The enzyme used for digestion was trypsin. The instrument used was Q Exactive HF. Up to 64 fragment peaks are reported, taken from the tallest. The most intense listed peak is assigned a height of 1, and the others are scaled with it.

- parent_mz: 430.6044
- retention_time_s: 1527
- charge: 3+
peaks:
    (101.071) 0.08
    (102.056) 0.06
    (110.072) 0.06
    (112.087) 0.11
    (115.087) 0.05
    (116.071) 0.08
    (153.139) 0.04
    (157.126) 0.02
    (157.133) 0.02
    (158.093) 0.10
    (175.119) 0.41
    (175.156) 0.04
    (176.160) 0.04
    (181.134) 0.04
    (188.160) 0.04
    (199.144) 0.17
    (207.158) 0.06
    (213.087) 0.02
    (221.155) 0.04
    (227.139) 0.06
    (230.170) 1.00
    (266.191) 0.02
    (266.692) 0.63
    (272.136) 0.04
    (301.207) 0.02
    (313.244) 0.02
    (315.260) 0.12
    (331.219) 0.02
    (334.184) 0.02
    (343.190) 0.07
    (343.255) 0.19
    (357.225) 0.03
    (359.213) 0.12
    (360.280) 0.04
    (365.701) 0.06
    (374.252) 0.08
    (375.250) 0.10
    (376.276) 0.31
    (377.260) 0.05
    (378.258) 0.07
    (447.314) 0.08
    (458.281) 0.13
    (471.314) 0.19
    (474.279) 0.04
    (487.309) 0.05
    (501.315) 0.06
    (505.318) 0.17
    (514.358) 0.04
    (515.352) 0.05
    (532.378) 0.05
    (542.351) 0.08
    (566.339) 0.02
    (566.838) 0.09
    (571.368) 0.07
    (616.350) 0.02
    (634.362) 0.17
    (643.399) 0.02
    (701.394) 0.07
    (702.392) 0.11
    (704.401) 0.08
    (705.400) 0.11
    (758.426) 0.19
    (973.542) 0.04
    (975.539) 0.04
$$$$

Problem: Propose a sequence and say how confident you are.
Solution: [+229.1629]-IQATDK[+229.1629]R
Posterior probability: 98%
Runners-up: none in contention

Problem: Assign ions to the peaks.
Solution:
* 101.07 = imm. Q
* 112.09 = imm. R-NH3
* 158.09 = y1-NH3
* 175.12 = y1
* 230.17 = whole tag
* 266.69 = y2(2+)
* 315.26 = a1
* 343.26 = b1
* 471.31 = b2
* 474.28 = y6(2+)
* 514.36 = a3
* 515.35 = y2-NH3
* 532.38 = y2
* 542.35 = b3
* 643.40 = b4
* 758.43 = b5